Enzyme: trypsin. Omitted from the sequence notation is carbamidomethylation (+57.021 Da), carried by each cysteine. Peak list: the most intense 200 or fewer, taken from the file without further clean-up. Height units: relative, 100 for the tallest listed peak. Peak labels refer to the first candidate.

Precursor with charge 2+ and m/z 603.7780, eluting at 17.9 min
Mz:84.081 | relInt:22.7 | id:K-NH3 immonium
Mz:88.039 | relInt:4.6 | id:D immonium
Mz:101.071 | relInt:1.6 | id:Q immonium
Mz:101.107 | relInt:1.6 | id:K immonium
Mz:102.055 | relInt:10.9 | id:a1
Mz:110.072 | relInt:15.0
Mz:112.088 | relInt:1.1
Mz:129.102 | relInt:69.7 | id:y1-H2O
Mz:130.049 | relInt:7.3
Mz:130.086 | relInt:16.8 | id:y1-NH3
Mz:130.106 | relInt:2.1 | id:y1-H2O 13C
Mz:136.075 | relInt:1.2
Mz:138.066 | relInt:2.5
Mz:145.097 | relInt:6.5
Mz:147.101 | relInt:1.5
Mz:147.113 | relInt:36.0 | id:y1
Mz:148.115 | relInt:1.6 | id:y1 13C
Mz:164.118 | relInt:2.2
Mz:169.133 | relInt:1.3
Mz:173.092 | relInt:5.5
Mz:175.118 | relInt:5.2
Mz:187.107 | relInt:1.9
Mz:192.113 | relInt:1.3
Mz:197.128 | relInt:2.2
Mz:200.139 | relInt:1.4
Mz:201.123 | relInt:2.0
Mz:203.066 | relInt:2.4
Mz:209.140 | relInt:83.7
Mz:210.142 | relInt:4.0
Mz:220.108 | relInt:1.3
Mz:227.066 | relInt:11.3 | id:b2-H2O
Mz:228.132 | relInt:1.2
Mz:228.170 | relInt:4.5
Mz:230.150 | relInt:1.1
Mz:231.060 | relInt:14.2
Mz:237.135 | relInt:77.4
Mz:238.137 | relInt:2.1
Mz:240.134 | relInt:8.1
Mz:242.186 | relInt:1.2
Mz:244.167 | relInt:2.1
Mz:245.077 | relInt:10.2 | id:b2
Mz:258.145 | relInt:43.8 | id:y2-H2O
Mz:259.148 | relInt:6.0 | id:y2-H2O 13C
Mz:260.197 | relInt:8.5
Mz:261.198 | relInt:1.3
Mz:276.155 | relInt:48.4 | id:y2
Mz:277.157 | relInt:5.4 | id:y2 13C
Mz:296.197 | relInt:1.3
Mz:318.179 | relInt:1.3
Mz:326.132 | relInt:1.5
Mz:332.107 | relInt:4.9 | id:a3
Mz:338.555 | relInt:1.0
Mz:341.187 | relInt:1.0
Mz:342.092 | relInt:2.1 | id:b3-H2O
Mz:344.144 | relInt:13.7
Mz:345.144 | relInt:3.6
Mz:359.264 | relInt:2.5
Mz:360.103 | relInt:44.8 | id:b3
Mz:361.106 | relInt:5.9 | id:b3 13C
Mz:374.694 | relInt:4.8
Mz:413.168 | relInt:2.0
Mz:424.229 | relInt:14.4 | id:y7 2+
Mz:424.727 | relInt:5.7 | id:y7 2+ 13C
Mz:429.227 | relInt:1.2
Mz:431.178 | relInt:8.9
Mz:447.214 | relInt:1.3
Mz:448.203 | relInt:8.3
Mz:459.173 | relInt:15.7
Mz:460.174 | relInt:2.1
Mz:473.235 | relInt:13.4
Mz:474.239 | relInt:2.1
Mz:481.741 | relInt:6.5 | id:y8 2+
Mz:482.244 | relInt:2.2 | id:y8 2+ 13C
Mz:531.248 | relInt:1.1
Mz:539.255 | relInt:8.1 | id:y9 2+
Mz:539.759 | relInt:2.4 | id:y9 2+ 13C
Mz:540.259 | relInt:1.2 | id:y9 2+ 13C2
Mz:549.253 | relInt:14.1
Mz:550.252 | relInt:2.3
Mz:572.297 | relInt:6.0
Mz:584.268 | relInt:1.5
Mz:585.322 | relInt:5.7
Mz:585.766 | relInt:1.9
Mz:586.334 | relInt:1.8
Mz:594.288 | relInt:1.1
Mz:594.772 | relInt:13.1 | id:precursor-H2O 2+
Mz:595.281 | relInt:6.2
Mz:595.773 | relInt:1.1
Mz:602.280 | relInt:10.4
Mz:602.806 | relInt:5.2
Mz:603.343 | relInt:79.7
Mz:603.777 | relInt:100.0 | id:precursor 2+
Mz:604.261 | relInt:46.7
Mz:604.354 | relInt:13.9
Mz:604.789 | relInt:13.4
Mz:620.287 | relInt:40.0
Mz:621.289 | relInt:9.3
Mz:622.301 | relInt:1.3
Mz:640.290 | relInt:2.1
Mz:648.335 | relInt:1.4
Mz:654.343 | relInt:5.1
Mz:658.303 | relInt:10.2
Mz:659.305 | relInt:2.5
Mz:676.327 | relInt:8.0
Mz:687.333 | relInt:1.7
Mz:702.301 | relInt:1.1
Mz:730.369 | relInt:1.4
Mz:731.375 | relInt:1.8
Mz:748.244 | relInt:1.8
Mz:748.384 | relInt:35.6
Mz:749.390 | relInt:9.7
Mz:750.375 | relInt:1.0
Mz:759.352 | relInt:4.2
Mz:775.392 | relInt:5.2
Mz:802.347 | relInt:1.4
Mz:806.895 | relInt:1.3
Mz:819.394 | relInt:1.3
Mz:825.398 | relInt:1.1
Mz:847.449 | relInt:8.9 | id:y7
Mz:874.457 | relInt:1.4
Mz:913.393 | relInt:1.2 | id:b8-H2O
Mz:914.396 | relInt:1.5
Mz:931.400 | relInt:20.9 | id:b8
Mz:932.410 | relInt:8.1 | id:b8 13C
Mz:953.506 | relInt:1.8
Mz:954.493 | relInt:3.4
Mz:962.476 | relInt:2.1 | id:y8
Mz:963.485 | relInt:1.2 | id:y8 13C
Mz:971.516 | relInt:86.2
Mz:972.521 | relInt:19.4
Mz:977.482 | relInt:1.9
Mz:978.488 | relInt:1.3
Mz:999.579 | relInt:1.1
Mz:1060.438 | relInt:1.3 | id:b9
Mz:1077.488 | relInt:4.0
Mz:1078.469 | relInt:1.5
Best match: EDDSDKLQEK
Match probability: 0.95
Calculated mass: 1205.5412 Da; Mass error: +0.2 ppm; Explained intensity: 39%; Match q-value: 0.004; Source protein: MAX gene-associated protein (MGA, Q8IWI9); Protein positions: 1298-1307; Protein's organism: Homo sapiens; Observed mass: 1205.541 Da